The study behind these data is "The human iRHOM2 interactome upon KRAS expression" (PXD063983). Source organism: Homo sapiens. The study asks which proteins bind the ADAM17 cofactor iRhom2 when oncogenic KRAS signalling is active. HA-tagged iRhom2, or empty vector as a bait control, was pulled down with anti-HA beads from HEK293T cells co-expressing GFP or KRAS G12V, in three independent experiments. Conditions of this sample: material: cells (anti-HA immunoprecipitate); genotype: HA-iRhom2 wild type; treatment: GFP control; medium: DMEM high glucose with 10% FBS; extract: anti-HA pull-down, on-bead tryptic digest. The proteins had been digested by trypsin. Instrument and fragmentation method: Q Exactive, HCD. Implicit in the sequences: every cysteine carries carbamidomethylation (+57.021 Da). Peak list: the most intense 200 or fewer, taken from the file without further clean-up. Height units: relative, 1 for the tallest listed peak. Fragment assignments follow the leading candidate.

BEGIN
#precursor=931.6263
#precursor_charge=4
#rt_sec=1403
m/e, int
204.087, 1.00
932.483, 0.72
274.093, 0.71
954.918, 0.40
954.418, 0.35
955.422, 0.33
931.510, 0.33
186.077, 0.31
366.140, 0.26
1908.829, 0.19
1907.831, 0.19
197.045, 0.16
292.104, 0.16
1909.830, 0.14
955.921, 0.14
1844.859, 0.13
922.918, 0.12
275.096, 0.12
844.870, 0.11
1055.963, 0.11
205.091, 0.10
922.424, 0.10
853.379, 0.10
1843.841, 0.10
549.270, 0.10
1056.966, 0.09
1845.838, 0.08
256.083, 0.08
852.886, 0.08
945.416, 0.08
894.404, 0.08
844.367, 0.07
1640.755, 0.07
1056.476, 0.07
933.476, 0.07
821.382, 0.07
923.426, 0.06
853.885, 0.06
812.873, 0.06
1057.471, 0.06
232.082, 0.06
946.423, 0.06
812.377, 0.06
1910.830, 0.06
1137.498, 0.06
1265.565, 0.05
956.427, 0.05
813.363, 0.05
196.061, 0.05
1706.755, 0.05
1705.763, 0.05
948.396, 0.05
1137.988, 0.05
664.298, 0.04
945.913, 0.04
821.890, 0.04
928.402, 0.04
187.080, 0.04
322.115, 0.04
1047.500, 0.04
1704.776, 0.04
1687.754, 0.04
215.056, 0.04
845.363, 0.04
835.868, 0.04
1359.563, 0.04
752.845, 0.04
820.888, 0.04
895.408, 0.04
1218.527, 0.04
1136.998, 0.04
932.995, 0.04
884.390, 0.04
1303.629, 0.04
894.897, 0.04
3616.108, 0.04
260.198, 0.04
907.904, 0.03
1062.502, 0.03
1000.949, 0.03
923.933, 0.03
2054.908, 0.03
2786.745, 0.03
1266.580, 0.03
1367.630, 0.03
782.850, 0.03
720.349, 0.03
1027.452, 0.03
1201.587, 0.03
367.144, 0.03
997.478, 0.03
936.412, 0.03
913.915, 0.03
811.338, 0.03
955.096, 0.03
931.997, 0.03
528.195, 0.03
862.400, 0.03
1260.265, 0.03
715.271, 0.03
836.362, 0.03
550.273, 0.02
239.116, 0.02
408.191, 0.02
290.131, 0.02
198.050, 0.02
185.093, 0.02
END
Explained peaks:
260.198 y2 +IK
549.270 y4 +CE
664.298 y5 +D
811.338 y6 +M[Oxidation]
948.396 y7 +H
1265.565 y10 +GFL
884.390 y7-CH4SO
997.478 y8-CH4SO
322.115 b3-NH3
186.077 HexNAc-H2O
204.087 HexNAc
274.093 NeuAc-H2O
292.104 NeuAc
366.140 HexHexNAc
528.195 Hex2HexNAc
852.886 Y0 2+
954.418 Y1 2+
1027.452 Y1+Fuc 2+
1055.963 Y2 2+
1136.998 Y3 2+
1704.776 Y0
1907.831 Y1
239.116 internal-HT
187.080 HexNAc-H2O isotope
205.091 HexNAc isotope
275.096 NeuAc-H2O isotope
367.144 HexHexNAc isotope
550.273 y4 isotope
954.918 Y1 2+ isotope
955.422 Y1 2+ 2nd isotope
955.921 Y1 2+ 3rd isotope
1137.498 Y3 2+ isotope
1908.829 Y1 isotope
1909.830 Y1 2nd isotope
1910.830 Y1 3rd isotope
First choice: SNHTGFLHM[Oxidation]DCEIK with an N-glycan of about 2019 Da, composition not settled
Confidence: highly likely, 90%
Next best: none